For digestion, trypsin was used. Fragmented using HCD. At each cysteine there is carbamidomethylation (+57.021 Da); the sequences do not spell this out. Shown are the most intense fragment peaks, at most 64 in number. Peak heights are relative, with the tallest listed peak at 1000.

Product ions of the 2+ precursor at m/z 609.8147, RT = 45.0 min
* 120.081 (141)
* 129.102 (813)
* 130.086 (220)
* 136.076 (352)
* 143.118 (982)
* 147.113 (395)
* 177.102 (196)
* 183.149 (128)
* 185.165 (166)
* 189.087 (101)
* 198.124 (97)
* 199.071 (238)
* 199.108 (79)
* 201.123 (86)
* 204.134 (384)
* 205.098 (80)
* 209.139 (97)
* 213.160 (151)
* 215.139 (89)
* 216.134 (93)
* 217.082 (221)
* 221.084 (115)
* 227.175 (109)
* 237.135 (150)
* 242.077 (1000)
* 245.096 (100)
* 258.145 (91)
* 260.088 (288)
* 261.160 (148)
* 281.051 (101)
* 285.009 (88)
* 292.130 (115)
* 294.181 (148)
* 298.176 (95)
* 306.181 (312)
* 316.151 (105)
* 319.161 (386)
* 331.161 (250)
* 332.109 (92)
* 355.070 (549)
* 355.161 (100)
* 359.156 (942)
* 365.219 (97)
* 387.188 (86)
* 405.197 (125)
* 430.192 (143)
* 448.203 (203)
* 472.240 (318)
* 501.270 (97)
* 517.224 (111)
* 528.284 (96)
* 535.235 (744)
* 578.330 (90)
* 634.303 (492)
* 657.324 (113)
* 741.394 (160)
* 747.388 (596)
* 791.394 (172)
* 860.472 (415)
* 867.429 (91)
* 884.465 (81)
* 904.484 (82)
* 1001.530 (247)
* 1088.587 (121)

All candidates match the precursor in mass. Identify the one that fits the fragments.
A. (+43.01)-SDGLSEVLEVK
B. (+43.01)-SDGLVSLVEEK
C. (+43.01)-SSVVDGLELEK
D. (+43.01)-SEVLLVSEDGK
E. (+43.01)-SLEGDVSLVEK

D

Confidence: very strong, 99%
Annotated peaks: 242.077 -> b2-H2O | 359.156 -> b3 | 129.102 -> y1-H2O | 535.235 -> y5 | 747.388 -> y7 | 634.303 -> y6 | 860.472 -> y8 | 147.113 -> y1 | 319.161 -> y3 | 204.134 -> y2 | 472.240 -> b4 | 260.088 -> b2 | 331.161 -> a3 | 199.071 -> internal SE-H2O | 217.082 -> internal SE | 130.086 -> y1-NH3 | 448.203 -> y4 | 185.165 -> internal VL-CO | 213.160 -> internal VL | 430.192 -> y4-H2O | 1088.587 -> y10 | 517.224 -> y5-H2O | 227.175 -> internal LL | 316.151 -> internal VSE | 189.087 -> internal SE-CO | 332.109 -> internal SED